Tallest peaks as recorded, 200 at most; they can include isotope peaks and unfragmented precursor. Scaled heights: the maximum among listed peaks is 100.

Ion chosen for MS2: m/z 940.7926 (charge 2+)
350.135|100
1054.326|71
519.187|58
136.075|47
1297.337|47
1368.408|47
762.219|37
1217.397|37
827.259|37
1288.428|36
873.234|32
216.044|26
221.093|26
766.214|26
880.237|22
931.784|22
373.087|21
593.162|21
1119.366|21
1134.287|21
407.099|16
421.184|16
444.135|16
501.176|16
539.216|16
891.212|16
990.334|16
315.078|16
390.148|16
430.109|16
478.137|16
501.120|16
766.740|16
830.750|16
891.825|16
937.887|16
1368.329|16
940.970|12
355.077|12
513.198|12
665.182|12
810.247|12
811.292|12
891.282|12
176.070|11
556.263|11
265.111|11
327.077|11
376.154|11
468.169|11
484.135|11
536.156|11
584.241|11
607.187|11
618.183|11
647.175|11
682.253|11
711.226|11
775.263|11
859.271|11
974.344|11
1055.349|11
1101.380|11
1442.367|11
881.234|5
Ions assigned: y2 390.148; y3 519.187; y4 762.219; y6 1054.326; y7 1297.337; y8 1368.408; y9^2+ 766.214; y10^2+ 830.750; y11^2+ 859.271; b2 221.093; b3 350.135; b4 513.198; b5 584.241; b6 827.259; b7 990.334; b8 1119.366; y3-H2O 501.176; y5-H2O 873.234; b8-H2O 1101.380; precursor-H3PO4^2+ 891.825; precursor-H2O^2+ 931.784; int AY(ph) 315.078; int Y(ph)Y 407.099; int YAY(ph) 478.137; int EYAY(ph) 607.187; immonium Y 136.075; immonium Y(ph) 216.044
Leading candidate: YGEYAY(ph)YEY(ph)EY(ph)K
Confidence in the match: tentative
Other possibilities: YGEY(ph)AYYEY(ph)EY(ph)K (doubtful); YGEYAY(ph)Y(ph)EYEY(ph)K (doubtful); YGEY(ph)AYY(ph)EYEY(ph)K (doubtful)
Measured neutral mass: 1879.571 Da

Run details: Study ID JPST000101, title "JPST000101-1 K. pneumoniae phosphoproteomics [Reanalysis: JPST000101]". The material is from Klebsiella pneumoniae. Phosphoproteomics of bacteria using a phosphopeptide enrichment protocol designed to identify over 1000 phosphopeptides from a single bacterial sample, used to define serine/threonine phosphorylation motifs. The sample: extract: phosphopeptide enrichment. Peptides were generated by digestion with trypsin. The mass spectrometer used for acquisition was TripleTOF 5600.